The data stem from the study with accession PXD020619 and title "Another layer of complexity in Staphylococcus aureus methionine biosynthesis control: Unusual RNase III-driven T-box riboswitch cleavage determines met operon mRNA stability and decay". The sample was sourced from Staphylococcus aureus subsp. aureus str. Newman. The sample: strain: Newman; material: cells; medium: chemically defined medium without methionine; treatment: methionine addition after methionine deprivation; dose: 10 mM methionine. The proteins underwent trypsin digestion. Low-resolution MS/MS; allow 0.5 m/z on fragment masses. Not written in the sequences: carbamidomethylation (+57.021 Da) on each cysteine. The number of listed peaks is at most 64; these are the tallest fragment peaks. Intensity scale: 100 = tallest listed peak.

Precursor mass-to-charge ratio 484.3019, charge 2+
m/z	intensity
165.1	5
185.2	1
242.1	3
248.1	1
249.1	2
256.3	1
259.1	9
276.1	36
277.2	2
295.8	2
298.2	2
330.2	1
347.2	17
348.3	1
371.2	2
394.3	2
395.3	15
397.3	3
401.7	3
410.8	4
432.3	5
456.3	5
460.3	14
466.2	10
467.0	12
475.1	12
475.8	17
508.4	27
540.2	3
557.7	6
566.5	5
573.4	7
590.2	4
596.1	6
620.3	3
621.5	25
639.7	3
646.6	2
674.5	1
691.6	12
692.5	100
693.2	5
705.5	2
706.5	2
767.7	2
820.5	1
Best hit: FQAILPLR(+10.01) (confidence 99%)
Modified residues: a heavy SILAC label on R8
Molecular formula: C40[13C]6H76N8[15N]4O10
Monoisotopic mass: 966.5890 Da
Matched intensity: 65%
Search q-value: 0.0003
Neutral mass: 966.589 Da
Stretches of unproven order: none
Annotated peaks:
165.1	5	?
185.2	1	y1+
242.1	3	?
248.1	1	?
249.1	2	?
256.3	1	?
259.1	9	b2-NH3+
276.1	36	b2+
277.2	2	?
295.8	2	?
298.2	2	y2+
330.2	1	b3-NH3+
347.2	17	b3+
348.3	1	?
371.2	2	?
394.3	2	?
395.3	15	y3+
397.3	3	?
401.7	3	?
410.8	4	y7++
432.3	5	a4+
456.3	5	?
460.3	14	b4+
466.2	10	?
467.0	12	?
475.1	12	?
475.8	17	?
508.4	27	y4+
540.2	3	?
557.7	6	?
566.5	5	?
573.4	7	b5+
590.2	4	?
596.1	6	?
620.3	3	?
621.5	25	y5+
639.7	3	?
646.6	2	?
674.5	1	?
691.6	12	?
692.5	100	y6+
693.2	5	?
705.5	2	?
706.5	2	?
767.7	2	?
820.5	1	?